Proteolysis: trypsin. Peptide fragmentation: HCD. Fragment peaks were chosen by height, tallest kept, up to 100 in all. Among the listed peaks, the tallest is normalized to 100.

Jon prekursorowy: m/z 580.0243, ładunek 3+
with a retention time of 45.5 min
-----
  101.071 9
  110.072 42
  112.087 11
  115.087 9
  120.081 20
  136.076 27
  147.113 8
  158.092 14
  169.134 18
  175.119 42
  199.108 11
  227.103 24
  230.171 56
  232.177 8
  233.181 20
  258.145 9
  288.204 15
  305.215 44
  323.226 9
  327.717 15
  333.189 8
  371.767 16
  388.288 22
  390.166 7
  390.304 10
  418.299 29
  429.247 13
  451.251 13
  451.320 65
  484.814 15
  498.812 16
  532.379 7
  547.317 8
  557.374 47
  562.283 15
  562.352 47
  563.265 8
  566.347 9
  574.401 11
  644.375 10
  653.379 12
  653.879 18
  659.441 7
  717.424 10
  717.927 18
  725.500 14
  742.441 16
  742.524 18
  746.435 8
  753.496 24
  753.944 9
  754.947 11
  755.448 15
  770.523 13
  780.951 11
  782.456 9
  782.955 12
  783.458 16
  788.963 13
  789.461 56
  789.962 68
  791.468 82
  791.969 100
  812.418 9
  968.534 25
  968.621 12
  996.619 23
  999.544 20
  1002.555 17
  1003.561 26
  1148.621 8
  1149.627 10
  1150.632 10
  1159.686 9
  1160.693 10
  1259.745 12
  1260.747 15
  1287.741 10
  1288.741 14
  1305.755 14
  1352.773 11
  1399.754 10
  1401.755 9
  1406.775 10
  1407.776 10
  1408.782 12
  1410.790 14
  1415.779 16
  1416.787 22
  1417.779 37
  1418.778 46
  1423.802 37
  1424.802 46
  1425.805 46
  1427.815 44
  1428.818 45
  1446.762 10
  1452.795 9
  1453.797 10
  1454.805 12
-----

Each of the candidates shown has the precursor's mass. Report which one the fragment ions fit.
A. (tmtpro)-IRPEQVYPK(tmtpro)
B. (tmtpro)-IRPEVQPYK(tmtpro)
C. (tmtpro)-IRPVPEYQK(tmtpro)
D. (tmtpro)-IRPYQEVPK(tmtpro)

Which one? C, (tmtpro)-IRPVPEYQK(tmtpro). The number of matched b and y ions is 5 for A, 5 for B, 11 for C and 5 for D.

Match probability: 99%
Interpreted peaks: 451.320 (y1+); 562.352 (y2-NH3+); 557.374 (b2-NH3+); 305.215 (tag ion); 418.299 (b1+); 136.076 (immonium Y); 968.534 (y5+); 753.496 (b4-NH3+); 996.619 (b6+); 742.524 (a4+); 742.441 (y3+); 498.812 (b6++); 1260.747 (a8+ M+1); 327.717 (b3-NH3++); 1288.741 (b8+ M+1); 770.523 (b4+); 1259.745 (a8+); 968.621 (a6+); 574.401 (b2+); 112.087 (immonium R-NH3); 390.304 (a1+); 1160.693 (b7+ M+1); 644.375 (b8++); 1287.741 (b8+); 101.071 (immonium Q); 1159.686 (b7+)